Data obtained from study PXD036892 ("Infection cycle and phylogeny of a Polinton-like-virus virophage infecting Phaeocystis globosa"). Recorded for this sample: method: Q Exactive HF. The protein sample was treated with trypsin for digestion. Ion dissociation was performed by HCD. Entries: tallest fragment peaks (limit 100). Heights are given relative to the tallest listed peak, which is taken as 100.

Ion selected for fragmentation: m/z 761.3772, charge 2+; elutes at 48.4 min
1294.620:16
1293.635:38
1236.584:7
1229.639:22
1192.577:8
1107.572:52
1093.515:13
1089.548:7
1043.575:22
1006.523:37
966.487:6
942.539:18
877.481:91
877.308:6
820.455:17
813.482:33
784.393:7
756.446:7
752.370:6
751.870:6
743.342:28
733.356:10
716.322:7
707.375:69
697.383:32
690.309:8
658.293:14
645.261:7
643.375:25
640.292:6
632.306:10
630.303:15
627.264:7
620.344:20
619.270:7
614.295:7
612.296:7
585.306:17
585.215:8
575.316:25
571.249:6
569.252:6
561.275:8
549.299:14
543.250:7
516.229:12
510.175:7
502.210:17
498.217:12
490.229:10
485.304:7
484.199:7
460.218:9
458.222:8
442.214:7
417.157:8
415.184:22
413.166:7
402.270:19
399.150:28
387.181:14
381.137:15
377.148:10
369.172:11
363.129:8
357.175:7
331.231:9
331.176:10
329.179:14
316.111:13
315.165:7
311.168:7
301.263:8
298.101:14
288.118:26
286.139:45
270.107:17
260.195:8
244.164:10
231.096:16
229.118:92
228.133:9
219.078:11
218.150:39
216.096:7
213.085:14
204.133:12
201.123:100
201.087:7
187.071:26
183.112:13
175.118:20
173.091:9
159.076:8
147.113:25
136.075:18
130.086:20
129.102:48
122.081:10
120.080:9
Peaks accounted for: no ion series assigned
Leading candidate: no confident match